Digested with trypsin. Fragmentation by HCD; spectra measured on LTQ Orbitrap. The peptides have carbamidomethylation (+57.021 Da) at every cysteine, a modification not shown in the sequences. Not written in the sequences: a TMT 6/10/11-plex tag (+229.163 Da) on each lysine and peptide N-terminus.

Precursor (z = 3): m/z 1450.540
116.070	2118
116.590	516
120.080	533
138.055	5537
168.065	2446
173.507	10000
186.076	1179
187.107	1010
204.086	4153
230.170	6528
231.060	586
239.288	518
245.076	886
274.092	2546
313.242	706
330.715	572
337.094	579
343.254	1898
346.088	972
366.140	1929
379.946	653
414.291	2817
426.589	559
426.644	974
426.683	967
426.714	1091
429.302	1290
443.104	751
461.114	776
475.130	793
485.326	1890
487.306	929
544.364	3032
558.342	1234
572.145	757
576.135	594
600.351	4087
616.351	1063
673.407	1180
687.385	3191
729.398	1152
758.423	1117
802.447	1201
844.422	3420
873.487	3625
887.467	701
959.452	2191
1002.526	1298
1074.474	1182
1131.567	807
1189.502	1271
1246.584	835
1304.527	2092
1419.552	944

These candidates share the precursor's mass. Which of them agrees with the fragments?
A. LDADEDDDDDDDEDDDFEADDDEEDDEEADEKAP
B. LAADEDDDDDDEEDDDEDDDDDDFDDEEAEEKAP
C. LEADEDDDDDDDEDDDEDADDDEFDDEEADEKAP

B

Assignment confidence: very strong, 99%
Marked peaks: 116.070 y_1, 120.080 immonium F, 187.107 y_2, 230.170 tag ion, 231.060 int. DD, 245.076 int. DE, 343.254 b_1, 346.088 int. DDD, 414.291 b_2, 429.302 int. KA, 461.114 int. DDDD, 475.130 int. DEDD, 485.326 b_3, 487.306 int. EK, 544.364 y_3, 558.342 int. EKA, 600.351 b_4, 616.351 int. EEK, 673.407 y_4, 687.385 int. AEEK, 729.398 b_5, 802.447 y_5, 844.422 b_6, 873.487 y_6, 959.452 b_7, 1002.526 y_7, 1074.474 b_8, 1131.567 y_8, 1189.502 b_9, 1246.584 y_9, 1304.527 b_10, 1419.552 b_11